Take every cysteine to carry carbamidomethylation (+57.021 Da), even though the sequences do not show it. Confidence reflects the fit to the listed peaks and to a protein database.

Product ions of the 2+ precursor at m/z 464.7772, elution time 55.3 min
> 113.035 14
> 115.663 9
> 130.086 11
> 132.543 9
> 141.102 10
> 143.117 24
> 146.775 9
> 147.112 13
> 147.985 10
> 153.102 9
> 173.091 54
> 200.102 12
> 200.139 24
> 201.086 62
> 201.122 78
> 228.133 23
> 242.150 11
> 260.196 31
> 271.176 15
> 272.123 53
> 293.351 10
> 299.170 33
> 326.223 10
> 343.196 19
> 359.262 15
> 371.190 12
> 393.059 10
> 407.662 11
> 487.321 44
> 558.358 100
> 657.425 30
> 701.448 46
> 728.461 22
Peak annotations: y1 at 147.112 | y2 at 260.196 | y5 at 558.358 | y6 at 657.425 | y7 at 728.461 | b2 at 201.086 | b3 at 272.123 | b4 at 371.190 | y1-NH3 at 130.086 | a2 at 173.091 | a4 at 343.196 | internal-AAV at 242.150 | internal-NAL at 299.170
Peptide: EAAVNALLK (very high, 98%)
Elemental formula: C41H73N11O13; Intensity explained: 53%; Bond coverage: 5 of 8; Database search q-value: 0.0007; Observed mass: 927.540 Da; Peptide ends: one end was not made by the enzyme; Residues whose order the peaks leave open: E1-A2, N5-L7

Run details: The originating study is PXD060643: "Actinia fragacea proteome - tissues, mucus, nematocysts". Species sampled: Actinia fragacea. Protein cleavage by trypsin. MS/MS acquired on Q Exactive HF.